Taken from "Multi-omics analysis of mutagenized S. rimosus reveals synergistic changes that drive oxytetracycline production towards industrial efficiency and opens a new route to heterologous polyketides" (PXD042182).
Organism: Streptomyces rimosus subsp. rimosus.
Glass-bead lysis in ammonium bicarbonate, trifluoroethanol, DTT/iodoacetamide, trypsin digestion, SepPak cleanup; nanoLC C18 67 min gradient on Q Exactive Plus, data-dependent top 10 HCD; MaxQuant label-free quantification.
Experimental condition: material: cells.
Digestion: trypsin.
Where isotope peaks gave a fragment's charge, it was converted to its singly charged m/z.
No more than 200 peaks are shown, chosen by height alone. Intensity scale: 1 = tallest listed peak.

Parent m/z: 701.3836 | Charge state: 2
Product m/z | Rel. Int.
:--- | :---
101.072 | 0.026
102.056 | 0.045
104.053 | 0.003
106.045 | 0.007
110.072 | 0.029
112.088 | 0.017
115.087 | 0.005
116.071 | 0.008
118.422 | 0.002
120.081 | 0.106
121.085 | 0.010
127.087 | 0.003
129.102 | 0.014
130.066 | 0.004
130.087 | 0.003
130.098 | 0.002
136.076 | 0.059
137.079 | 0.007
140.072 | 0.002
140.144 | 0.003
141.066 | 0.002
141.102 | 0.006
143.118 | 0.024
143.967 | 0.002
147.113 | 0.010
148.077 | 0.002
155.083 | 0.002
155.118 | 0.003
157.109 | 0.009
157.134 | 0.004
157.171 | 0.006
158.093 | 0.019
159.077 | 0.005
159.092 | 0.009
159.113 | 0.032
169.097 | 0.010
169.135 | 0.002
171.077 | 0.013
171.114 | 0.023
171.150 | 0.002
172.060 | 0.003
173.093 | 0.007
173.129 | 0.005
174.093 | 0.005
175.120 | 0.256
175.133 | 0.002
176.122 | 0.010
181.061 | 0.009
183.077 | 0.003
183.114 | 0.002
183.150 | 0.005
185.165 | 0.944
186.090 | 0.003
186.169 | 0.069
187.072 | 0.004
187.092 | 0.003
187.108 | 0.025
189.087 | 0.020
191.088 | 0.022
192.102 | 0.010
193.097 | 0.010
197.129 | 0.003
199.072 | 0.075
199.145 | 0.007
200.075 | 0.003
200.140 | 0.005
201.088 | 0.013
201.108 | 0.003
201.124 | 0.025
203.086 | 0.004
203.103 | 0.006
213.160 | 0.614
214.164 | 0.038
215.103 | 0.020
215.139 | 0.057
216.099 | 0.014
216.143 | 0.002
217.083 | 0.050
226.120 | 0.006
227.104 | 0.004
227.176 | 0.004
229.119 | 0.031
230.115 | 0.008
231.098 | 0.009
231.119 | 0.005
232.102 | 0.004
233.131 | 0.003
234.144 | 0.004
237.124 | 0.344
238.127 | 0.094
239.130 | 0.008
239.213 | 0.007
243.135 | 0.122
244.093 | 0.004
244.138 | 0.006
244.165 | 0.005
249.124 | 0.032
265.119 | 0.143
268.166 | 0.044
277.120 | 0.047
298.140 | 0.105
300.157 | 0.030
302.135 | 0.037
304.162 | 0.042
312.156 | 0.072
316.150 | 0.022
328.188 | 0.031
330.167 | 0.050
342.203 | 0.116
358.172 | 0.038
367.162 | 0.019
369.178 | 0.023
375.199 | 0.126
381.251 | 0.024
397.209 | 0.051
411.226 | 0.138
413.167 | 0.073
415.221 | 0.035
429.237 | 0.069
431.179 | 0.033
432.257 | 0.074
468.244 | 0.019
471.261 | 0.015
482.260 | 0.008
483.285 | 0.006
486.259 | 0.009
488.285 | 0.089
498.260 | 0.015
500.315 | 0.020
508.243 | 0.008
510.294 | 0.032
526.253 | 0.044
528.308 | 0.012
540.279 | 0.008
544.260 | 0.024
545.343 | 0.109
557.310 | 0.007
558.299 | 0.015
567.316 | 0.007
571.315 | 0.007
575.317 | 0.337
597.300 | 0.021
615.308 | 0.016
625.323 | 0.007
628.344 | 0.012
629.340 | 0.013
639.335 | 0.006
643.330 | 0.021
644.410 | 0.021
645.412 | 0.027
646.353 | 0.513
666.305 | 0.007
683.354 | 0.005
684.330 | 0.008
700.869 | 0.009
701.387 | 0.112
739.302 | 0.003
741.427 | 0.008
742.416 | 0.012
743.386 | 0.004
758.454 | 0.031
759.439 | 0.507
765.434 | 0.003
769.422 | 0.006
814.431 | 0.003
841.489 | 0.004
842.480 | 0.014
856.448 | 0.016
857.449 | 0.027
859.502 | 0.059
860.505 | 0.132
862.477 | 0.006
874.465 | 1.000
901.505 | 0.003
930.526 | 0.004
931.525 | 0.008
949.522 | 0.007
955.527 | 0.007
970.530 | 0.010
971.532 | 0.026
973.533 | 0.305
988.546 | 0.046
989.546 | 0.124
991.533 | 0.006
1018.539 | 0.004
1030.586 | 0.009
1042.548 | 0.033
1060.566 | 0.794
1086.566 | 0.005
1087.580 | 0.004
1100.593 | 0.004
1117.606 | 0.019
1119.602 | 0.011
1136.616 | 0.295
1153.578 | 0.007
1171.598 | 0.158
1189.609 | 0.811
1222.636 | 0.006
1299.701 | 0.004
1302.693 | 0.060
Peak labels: 175.120 (y1 +R), 304.162 (y2 +E), 375.199 (y3 +A), 488.285 (y4 +I), 575.317 (y5 +S), 646.353 (y6 +A), 759.439 (y7 +L), 874.465 (y8 +D), 973.533 (y9 +V), 1060.566 (y10 +S), 1189.609 (y11 +E), 1302.693 (y12 +L), 213.160 (b2 +VL), 342.203 (b3 +E), 429.237 (b4 +S), 528.308 (b5 +V), 643.330 (b6 +D), 157.109 (y1-H2O), 158.093 (y1-NH3), 358.172 (y3-NH3), 471.261 (y4-NH3), 557.310 (y5-H2O), 628.344 (y6-H2O), 741.427 (y7-H2O), 742.416 (y7-NH3), 856.448 (y8-H2O), 955.527 (y9-H2O), 1042.548 (y10-H2O), 1171.598 (y11-H2O), 411.226 (b4-H2O), 510.294 (b5-H2O), 625.323 (b6-H2O), 185.165 (a2), 701.387 (parent++), 141.066 (AS-H2O internal), 159.077 (AS internal), 159.113 (SV-CO internal), 169.097 (SV-H2O internal), 173.093 (AE-CO internal), 173.129 (SI-CO internal), 183.077 (AE-H2O internal), 183.114 (SI-H2O internal), 187.108 (SV internal), 189.087 (ES-CO internal), 199.072 (ES-H2O internal), 201.088 (AE internal), 201.124 (SI internal), 215.103 (VD internal), 215.139 (LE-CO internal), 217.083 (ES internal), 229.119 (DL internal), 243.135 (LE internal), 298.140 (ESV-H2O internal), 300.157 (DLA internal), 302.135 (SVD internal), 312.156 (LES-H2O internal), 316.150 (ESV internal), 328.188 (VDL internal), 330.167 (LES internal), 415.221 (SVDL internal), 431.179 (ESVD internal), 102.056 (immonium E), 112.088 (immonium R-NH3), 176.122 (y1 M+1), 186.169 (a2 M+1), 200.075 (ES-H2O internal M+1), 214.164 (b2 M+1), 216.143 (LE-CO internal M+1), 244.138 (LE internal M+1)
Peptide call: VLESVDLASIAER
Reliability: confident
Mods: none | Error: +1.1 ppm | Explained intensity: 74% | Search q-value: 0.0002 | From protein: Adenylosuccinate lyase (purB, A0ABY3ZEC3) | Residues: 62-74 | Observed mass: 1400.753 Da | Order taken from the database: none